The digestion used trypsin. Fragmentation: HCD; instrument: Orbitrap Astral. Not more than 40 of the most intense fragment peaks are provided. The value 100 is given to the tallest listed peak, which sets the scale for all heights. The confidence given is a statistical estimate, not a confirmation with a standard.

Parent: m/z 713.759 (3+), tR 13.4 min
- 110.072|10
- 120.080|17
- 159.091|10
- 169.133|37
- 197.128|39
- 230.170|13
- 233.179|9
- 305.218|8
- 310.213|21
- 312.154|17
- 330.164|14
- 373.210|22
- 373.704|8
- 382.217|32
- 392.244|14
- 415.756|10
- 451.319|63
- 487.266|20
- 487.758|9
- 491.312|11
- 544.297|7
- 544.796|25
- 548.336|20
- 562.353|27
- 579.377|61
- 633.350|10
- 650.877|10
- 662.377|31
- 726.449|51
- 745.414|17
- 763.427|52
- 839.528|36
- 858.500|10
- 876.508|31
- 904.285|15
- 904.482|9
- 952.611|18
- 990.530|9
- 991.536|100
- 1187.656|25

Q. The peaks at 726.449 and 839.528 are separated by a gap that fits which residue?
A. Delta = 113.079; match: leucine or isoleucine (L/I) (residue mass 113.084).

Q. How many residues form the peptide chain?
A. 14 amino acid residues.

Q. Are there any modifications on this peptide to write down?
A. Yes. To report: a TMTpro tag on the N-terminus and a TMTpro tag on K14.

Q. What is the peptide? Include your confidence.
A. [TMTpro]-SVGNTIDPVILFQK[TMTpro] (0.99)

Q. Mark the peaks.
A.
| m/z | ion |
|---|---|
| 120.080 | immonium F |
| 169.133 | internal PV-CO |
| 197.128 | internal PV |
| 310.213 | internal PVI |
| 312.154 | internal DPV |
| 330.164 | internal TID |
| 392.244 | b1 |
| 451.319 | y1 |
| 491.312 | b2 |
| 548.336 | b3 |
| 562.353 | y2-NH3 |
| 579.377 | y2 |
| 662.377 | b4 |
| 726.449 | y3 |
| 745.414 | b5-H2O |
| 763.427 | b5 |
| 839.528 | y4 |
| 858.500 | b6-H2O |
| 876.508 | b6 |
| 952.611 | y5 |
| 991.536 | b7 |
| 1187.656 | b9 |

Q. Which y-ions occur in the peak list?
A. y1, y2, y3, y4 and y5.

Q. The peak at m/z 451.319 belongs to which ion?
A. m/z 451.319 represents y1, namely the last residue (K), charge 1+.

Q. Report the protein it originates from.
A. Microtubule-associated protein 1B (MAP1B, P46821), residues 401 to 414.

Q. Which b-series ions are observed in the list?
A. b1, b2, b3, b4, b5, b6, b7 and b9.